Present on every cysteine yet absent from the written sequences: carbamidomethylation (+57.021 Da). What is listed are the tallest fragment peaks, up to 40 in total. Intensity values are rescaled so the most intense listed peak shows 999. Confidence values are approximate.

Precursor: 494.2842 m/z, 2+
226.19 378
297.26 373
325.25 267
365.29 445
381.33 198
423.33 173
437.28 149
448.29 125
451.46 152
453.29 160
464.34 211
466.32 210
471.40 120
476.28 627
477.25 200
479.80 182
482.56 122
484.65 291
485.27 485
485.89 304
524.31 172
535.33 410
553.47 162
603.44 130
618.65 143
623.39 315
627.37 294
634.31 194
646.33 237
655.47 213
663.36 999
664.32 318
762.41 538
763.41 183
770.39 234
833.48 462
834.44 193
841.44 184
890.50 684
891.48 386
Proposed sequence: PGAVQAVFAK
Reliability: 99%
PTMs: none | Theoretical neutral mass: 986.5549 Da | Precursor mass error: -1.1 ppm | Backbone bonds with an ion: 9 of 9 | Neutral mass: 986.554 Da | Cleavage: one end was not made by the enzyme | Stretches of unproven order: none
Peak labels:
| m/z | ion |
|---|---|
| 365.29 | y3+ |
| 464.34 | y4+ |
| 535.33 | y5+ |
| 663.36 | y6+ |
| 762.41 | y7+ |
| 833.48 | y8+ |
| 890.50 | y9+ |
| 226.19 | b3+ |
| 325.25 | b4+ |
| 453.29 | b5+ |
| 524.31 | b6+ |
| 623.39 | b7+ |
| 770.39 | b8+ |
| 841.44 | b9+ |
| 646.33 | y6-NH3+ |
| 485.27 | parent-H2O++ |
| 664.32 | y6+ isotope |
| 763.41 | y7+ isotope |
| 834.44 | y8+ isotope |
| 891.48 | y9+ isotope |

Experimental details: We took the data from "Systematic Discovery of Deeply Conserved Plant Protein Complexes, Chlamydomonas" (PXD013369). The sample originates from Chlamydomonas reinhardtii. Sample conditions: run type: fraction series; material: whole cells; fraction: 50. Digest: trypsin. Fragmentation was carried out by CID. Low-resolution MS/MS; allow 0.5 m/z on fragment masses.